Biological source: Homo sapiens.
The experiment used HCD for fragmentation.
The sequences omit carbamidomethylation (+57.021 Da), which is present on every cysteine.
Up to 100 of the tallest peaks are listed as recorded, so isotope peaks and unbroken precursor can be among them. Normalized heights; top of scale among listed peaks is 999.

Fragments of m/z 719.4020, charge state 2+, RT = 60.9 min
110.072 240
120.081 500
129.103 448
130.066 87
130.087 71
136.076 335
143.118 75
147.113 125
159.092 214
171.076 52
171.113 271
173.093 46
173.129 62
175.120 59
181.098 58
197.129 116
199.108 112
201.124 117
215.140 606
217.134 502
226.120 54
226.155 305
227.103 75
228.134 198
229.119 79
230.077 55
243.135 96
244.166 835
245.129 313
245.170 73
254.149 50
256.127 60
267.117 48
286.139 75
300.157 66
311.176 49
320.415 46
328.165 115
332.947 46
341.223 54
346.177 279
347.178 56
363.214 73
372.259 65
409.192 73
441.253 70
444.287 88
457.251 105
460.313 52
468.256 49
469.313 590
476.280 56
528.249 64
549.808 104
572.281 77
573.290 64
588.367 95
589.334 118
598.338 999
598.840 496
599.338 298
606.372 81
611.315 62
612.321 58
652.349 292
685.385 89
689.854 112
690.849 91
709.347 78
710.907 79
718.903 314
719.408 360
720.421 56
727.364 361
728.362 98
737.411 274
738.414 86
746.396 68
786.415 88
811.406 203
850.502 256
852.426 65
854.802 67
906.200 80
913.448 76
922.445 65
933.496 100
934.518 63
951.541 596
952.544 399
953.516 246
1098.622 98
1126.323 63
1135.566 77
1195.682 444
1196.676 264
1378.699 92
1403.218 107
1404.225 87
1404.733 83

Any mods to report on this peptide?
No modifications to list.

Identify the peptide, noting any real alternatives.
{"ELPFTLMHPKPK": "99%"}

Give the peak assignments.
110.072 [imm H] | 120.081 [imm F] | 129.103 [y1-H2O] | 130.087 [y1-NH3] | 147.113 [y1] | 215.140 [a2] | 217.134 [int. PF-CO] | 226.155 [y2-H2O] | 243.135 [b2] | 244.166 [y2] | 245.129 [int. PF] | 245.170 [y2 M+1] | 328.165 [int. PFT-H2O] | 346.177 [int. PFT] | 347.178 [int. PFT M+1] | 363.214 [int. HPK] | 372.259 [y3] | 469.313 [y4] | 476.280 [y8²⁺] | 549.808 [y9²⁺] | 589.334 [y10-H2O²⁺] | 598.338 [y10²⁺] | 598.840 [y10²⁺ M+1] | 599.338 [y10²⁺ M+2] | 606.372 [y5] | 727.364 [int. PFTLMH] | 728.362 [int. PFTLMH M+1] | 737.411 [y6] | 738.414 [y6 M+1] | 850.502 [y7] | 934.518 [y8-NH3] | 951.541 [y8] | 952.544 [y8 M+1] | 1098.622 [y9] | 1195.682 [y10] | 1196.676 [y10 M+1]

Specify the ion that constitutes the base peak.
The ion y10²⁺ accounts for m/z 598.338: the last 10 residues (PFTLMHPKPK), charge 2+.

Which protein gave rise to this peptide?
Beta-arrestin-1 (ARRB1, P49407), residues 346 to 357.

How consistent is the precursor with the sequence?
The m/z calculates to 719.3998, so the error is +3.1 ppm.

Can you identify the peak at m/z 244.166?
The ion y2 accounts for m/z 244.166: the last 2 residues (PK), charge 1+.